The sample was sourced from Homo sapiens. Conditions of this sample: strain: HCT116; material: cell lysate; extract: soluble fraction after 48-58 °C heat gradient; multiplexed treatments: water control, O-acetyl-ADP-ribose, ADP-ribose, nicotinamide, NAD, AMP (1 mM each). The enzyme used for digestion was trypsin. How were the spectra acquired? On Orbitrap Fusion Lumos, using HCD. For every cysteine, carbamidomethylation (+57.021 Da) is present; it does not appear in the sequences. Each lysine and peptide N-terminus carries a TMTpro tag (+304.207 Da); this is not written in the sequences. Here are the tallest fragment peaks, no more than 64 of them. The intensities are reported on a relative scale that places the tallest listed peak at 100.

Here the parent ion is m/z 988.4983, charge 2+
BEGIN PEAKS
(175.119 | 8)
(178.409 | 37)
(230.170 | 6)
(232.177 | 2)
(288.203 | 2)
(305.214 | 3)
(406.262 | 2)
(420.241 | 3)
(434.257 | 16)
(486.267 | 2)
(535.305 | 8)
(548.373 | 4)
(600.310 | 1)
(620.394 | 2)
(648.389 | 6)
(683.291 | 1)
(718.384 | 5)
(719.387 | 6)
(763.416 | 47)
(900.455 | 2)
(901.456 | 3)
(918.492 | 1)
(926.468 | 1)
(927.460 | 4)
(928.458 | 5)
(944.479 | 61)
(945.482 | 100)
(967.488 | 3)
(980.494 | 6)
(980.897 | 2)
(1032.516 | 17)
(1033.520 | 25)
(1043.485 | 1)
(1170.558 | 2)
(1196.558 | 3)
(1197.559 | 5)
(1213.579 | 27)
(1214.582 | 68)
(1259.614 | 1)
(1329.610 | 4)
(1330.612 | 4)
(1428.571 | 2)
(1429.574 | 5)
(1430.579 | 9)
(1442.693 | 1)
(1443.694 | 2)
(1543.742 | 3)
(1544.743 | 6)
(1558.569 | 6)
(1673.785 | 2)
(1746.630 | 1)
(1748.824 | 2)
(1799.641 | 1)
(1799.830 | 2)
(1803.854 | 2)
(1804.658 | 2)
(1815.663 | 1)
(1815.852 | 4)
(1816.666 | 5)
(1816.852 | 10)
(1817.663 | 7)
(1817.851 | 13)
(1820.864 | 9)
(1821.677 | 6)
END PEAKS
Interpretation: ETLDPGDPETNNTIR 99%
Modified residues: only the fixed ones | Monoisotopic mass: 1974.9819 Da | Share of listed intensity explained: 36% | Backbone bonds with an ion: 8 of 14 | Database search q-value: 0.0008 | Protein: Pre-mRNA-processing factor 39 (PRPF39, Q86UA1) | Protein positions: 175-189 | Protein's organism: Homo sapiens | Measured neutral mass: 1974.982 Da | Residues whose order the peaks leave open: P5-D7, P8-E9, T10-T13
Annotation: 175.119 [y1] | 288.203 [y2] | 305.214 [intact tag] | 406.262 [a1] | 434.257 [b1] | 486.267 [y4-17] | 535.305 [b2] | 600.310 [y5-17] | 620.394 [a3] | 648.389 [b3] | 718.384 [y6] | 763.416 [b4] | 926.468 [y8-18] | 927.460 [y8-17] | 928.458 [y8-17 M+1] | 944.479 [y8] | 1032.516 [b7] | 1196.558 [y11-17] | 1213.579 [y11]